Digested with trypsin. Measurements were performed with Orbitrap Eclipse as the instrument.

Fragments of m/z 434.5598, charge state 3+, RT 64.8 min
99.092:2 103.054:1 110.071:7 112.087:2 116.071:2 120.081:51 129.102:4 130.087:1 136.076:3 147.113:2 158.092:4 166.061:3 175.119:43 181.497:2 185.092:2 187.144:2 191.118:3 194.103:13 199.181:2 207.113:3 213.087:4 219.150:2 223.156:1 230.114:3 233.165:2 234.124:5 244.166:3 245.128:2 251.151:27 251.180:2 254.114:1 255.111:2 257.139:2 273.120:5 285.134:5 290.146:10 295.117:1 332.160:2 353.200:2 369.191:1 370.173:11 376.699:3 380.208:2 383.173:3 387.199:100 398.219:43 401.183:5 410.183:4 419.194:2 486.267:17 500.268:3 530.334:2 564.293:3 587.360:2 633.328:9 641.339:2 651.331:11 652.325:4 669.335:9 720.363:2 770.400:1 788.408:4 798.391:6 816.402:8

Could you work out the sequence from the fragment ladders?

The precursor appears at m/z 434.5598 with charge 3+; its neutral mass is 1300.658 Da.

y ladder, starting at 19.018 for water plus a proton, read from the C-terminus:
y1 175.119: +156.101 = R
y2 290.146: +115.027 = D
y3 387.199: +97.053 = P
y4 486.267: +99.068 = V
y6 720.363: +234.096 = maybe A + Y, or F + S, or H + P; order not shown
Subtracting the last y ion from MH+: 581.30 = a gap (residues unknown)

b ions read from the N-terminal end; the starting point is a proton (1.007):
b2 251.151: +250.144 = maybe H + L/I; order not shown
b3 398.219: +147.068 = F
b ion 669.335: +271.116 = maybe D + R; order not shown
b ion 816.402: +147.067 = F

Between the cleavages of b 398.219 and y 720.363, by the precursor mass: 184.09 = maybe P + S; order not shown
Between the cleavages of b 669.335 and y 720.363, by the precursor mass: 87.03 = S

What the steps support is {250.144}F{184.09}SFVPDR; they leave the rest open.

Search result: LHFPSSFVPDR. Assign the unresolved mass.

The gap of 250.144 is LH, calculated 250.143.
The gap of 184.09 is PS, calculated 184.085.
The peptide's calculated mass is 1300.656 Da.

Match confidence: confident, 99%
Annotated peaks:
- 110.07: imm H
- 112.09: imm R-NH3
- 120.08: imm F
- 158.09: y(1)-NH3
- 175.12: y(1)
- 185.09: internal-PS
- 194.10: y(3)++
- 213.09: internal-PD
- 223.16: a(2)
- 245.13: internal-FP
- 251.15: b(2)
- 257.14: internal-HF-CO
- 273.12: y(2)-NH3
- 285.13: internal-HF
- 290.15: y(2)
- 332.16: internal-FPS
- 369.19: y(3)-H2O
- 370.17: y(3)-NH3
- 380.21: b(3)-H2O
- 387.20: y(3)
- 398.22: b(3)
- 419.19: internal-FPSS
- 486.27: y(4)
- 564.29: b(5)-H2O
- 641.34: a(6)
- 651.33: b(6)-H2O
- 669.34: b(6)
- 720.36: y(6)
- 788.41: a(7)
- 798.39: b(7)-H2O
- 816.40: b(7)